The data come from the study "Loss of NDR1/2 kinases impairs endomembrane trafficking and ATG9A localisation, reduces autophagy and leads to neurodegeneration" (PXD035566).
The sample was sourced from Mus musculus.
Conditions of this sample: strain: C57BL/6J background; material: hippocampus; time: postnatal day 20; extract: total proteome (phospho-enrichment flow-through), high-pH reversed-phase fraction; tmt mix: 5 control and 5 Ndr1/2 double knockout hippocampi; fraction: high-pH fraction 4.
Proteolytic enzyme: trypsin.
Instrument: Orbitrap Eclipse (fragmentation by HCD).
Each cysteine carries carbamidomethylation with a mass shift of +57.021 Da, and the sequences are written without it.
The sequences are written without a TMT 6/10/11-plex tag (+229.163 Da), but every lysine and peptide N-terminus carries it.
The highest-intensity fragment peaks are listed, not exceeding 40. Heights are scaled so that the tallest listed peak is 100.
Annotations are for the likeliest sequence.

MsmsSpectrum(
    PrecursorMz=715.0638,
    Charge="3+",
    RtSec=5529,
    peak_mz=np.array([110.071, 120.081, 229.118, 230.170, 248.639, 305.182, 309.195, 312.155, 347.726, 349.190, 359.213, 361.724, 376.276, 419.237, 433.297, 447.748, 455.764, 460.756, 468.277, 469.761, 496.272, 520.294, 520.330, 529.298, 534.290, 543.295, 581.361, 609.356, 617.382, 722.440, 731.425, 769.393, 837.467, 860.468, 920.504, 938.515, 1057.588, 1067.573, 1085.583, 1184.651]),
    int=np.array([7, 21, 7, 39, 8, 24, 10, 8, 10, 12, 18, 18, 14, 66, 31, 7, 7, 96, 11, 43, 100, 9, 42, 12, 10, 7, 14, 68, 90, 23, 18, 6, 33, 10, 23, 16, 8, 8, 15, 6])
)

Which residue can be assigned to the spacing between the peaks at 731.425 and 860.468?
They sit 129.043 apart, and that matches glutamate (E) (residue mass 129.043).

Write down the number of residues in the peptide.
The peptide is 15 residues long.

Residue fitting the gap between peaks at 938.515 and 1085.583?
Peak-to-peak difference 147.068; matches phenylalanine (F), residue mass 147.068.

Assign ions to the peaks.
[(110.071, "H immonium"), (120.081, "F immonium"), (229.118, "int. ID"), (230.170, "intact tag"), (248.639, "b2^2"), (305.182, "b3^2"), (309.195, "y4^2"), (359.213, "b1"), (361.724, "b4^2"), (376.276, "y1"), (419.237, "b5^2"), (433.297, "y2"), (460.756, "b6-18^2"), (468.277, "a2"), (469.761, "b6^2"), (496.272, "b2"), (520.330, "y3"), (534.290, "b7-18^2"), (543.295, "b7^2"), (581.361, "a3"), (609.356, "b3"), (617.382, "y4"), (722.440, "b4"), (731.425, "y5"), (837.467, "b5"), (860.468, "y6"), (920.504, "b6-18"), (938.515, "b6"), (1057.588, "a7"), (1067.573, "b7-18"), (1085.583, "b7"), (1184.651, "b8")]

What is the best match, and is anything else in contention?
- EHIIDTFVVENPSGK [near certain]

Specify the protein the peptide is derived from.
Glycylpeptide N-tetradecanoyltransferase 2 (Nmt2, O70311), residues 412 to 426.

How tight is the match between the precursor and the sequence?
-1.4 ppm, based on a calculated m/z of 715.0648.

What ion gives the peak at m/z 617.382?
For m/z 617.382, the assignment is y4: the last 4 residues (PSGK), charge 1+.